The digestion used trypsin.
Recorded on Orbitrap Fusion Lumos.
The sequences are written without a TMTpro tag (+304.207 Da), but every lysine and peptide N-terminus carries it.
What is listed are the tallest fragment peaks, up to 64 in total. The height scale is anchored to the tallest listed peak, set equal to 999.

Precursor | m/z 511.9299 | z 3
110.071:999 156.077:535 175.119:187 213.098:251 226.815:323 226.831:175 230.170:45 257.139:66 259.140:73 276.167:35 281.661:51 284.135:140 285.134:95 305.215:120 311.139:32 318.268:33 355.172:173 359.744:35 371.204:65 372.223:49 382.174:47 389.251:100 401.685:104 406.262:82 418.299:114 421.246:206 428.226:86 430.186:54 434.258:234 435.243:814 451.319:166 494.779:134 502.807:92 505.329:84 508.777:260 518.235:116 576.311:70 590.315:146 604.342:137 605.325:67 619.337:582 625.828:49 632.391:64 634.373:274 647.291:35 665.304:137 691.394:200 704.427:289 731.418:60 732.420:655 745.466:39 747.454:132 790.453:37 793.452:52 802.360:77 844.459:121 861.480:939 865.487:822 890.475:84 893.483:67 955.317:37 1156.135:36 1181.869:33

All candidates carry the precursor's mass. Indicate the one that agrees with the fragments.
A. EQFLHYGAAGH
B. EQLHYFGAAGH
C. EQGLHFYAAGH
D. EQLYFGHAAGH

(C)
Count the b and y ions that match: 7 for A, 7 for B, 15 for C and 7 for D.

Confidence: 99%
Matched peaks: 156.077 [y1]; 213.098 [y2]; 284.135 [y3]; 355.172 [y4]; 518.235 [y5]; 665.304 [y6]; 802.360 [y7]; 401.685 [y7^2]; 434.258 [b1]; 619.337 [b3]; 732.420 [b4]; 435.243 [b5^2]; 508.777 [b6^2]; 590.315 [b7^2]; 625.828 [b8^2]; 406.262 [a1]; 704.427 [a4]; 257.139 [int. HF-CO]; 285.134 [int. HF]; 311.139 [int. FY]; 382.174 [int. FYA]; 110.071 [immonium H]; 305.215 [tag ion]